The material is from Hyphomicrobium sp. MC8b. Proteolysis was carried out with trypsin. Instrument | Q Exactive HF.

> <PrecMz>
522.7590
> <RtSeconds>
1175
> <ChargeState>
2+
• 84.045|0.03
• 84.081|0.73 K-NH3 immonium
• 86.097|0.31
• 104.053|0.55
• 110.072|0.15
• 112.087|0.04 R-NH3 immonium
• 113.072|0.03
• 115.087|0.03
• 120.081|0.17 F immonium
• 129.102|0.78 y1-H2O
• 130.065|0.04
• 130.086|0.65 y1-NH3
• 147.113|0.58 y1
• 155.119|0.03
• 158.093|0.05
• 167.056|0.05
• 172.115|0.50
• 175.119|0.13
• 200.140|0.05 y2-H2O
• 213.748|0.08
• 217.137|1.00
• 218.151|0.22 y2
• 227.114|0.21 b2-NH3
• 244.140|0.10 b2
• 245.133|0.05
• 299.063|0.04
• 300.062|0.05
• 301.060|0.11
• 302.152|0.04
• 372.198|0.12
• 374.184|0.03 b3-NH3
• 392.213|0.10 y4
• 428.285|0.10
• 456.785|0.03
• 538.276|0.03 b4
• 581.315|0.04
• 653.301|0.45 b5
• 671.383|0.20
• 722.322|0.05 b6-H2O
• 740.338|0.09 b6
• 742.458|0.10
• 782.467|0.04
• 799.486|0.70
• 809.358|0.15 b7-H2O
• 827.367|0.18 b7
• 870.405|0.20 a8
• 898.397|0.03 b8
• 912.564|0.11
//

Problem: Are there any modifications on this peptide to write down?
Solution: No, none.

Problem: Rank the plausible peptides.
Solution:
1. SRFFDSSAK (very strong, 99%)

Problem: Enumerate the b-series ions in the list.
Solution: b2, b4, b5, b6, b7 and b8.